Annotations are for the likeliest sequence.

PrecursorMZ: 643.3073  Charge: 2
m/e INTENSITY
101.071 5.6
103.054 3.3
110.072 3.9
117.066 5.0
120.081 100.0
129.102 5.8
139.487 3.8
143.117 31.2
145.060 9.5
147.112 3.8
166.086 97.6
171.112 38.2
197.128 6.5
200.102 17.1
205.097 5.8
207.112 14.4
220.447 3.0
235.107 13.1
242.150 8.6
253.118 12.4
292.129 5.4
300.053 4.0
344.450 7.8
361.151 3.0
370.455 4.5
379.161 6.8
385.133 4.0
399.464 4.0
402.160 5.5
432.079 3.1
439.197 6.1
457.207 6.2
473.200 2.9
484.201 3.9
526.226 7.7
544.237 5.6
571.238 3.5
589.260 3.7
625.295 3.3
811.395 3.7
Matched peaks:
166.086 y1
253.118 y2
457.207 y4
544.237 y5
171.112 b2
242.150 b3
235.107 y2-H2O
292.129 y3-H2O
439.197 y4-H2O
526.226 y5-H2O
625.295 b7-H2O
811.395 b9-H2O
143.117 a2
117.066 int GS-CO
145.060 int GS
200.102 int AQ
205.097 int FG
379.161 int SFGS
402.160 int QGTD
101.071 Q immonium
120.081 F immonium
Candidate sequences:
1. GLAQGTDVSFGSF (0.99)
Backbone bonds with an ion: 6 of 12
Protein match: Large ribosomal subunit protein uL16 (rplP, P0ADY9)
Residues: 19-31
Neutral mass: 1284.600 Da
Order not shown by the fragments: G1-L2, Q4-V8, F10-G11

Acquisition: Conditions of this sample: material: cell-free expression reaction (PURE system); time: 16 h at 37 °C; extract: tryptic digest. Cleaved with trypsin. These spectra were measured on Q Exactive.